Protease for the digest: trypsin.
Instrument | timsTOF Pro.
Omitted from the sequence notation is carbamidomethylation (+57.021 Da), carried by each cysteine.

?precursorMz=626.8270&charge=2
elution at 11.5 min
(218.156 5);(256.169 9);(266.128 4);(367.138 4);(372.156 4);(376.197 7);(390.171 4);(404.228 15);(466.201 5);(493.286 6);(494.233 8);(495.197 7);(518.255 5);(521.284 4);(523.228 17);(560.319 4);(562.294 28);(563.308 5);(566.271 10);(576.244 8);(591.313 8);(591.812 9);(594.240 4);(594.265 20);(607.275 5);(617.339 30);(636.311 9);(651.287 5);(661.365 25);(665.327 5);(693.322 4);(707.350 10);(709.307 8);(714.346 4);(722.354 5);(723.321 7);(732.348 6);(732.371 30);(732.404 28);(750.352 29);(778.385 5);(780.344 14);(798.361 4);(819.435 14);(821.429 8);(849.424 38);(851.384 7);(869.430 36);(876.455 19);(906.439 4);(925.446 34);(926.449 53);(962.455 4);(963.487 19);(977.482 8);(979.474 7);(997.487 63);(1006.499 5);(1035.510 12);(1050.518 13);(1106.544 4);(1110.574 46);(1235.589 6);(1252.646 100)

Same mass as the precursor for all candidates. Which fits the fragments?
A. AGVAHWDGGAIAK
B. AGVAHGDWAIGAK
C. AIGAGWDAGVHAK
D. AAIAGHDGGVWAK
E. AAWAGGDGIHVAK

Candidate D, AAIAGHDGGVWAK. How many b and y ions does each candidate match? 5 for A, 4 for B, 4 for C, 18 for D and 5 for E.

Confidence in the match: firm
Annotated peaks: y3+ 404.228, y5+ 560.319, y6+ 617.339, y7+ 732.371, y8+ 869.430, y9+ 926.449, y10+ 997.487, y11+ 1110.574, y12++ 591.313, b3+ 256.169, b6+ 521.284, b7+ 636.311, b8+ 693.322, b9+ 750.352, b10+ 849.424, b11+ 1035.510, b11++ 518.255, b12+ 1106.544, y7-H2O+ 714.346, y10-H2O+ 979.474, b9-H2O+ 732.348, a6+ 493.286, a10+ 821.429, prec+ 1252.646, internal GHDG 367.138, y12++ 13C 591.812